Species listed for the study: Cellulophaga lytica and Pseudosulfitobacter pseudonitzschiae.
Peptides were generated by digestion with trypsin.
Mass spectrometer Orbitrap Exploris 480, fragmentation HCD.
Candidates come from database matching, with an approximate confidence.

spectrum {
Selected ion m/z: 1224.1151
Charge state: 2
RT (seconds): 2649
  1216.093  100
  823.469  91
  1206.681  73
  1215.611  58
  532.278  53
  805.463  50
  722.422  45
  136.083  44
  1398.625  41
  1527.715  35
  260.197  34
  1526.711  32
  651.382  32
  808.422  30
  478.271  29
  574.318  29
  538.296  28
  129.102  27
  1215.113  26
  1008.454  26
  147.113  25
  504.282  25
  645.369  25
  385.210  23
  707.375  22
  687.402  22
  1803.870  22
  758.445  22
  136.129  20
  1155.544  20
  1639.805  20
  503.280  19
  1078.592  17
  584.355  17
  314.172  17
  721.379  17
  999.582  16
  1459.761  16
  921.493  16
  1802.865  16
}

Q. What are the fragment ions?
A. y1 +K at 147.113; y2 +L at 260.197; y6 at 707.375; y9 +GED at 1008.454; y10 +F at 1155.544; y12 +NE at 1398.625; y13 +K at 1526.711; y14 +L at 1639.805; y15 +Y at 1802.865; b3 +IAE at 314.172; b4 +A at 385.210; b5 +F at 532.278; b6 +I at 645.369; b7 +Y at 808.422; y1-H2O at 129.102; a5 at 504.282; prec-H2O++ at 1215.113; prec-NH3++ at 1215.611; y13 13C at 1527.715; y15 13C at 1803.870

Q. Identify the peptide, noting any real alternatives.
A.
- IAEAFIYLKNEFGEDENGFLK (confidence 99%)